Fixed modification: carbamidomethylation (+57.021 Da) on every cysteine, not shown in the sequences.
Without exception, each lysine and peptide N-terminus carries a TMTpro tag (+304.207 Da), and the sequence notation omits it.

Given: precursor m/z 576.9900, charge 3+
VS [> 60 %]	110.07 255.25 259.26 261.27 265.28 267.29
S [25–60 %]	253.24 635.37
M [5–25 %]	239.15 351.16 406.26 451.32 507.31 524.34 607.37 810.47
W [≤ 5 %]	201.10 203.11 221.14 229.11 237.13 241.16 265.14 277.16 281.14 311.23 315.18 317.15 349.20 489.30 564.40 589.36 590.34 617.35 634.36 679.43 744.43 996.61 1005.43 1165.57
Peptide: TTQHFMDIK
Estimated confidence: very likely
Next best: none found
Formula: C65[13C]14H127N15[15N]4O21S
Bonds covered: 7 of 8
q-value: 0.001
Precursor neutral mass: 1727.948 Da
Cleavage: one end was not made by the enzyme
Fragment assignments:
110.07 H immonium
635.37 b3
607.37 a3
406.26 b1
507.31 b2
451.32 y1
810.47 y4
679.43 y3
617.35 b3-H2O
1165.57 b7
564.40 y2
489.30 b2-H2O

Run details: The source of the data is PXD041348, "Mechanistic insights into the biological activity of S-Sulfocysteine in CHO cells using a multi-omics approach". The sample under study is from Cricetulus griseus. Sample details: run type: fraction series; strain: CHO-K1 GS; material: cells; extract: tryptic peptides, high pH reversed-phase fraction; fraction: fraction 3. Digestion was done with trypsin. Spectra from timsTOF Pro.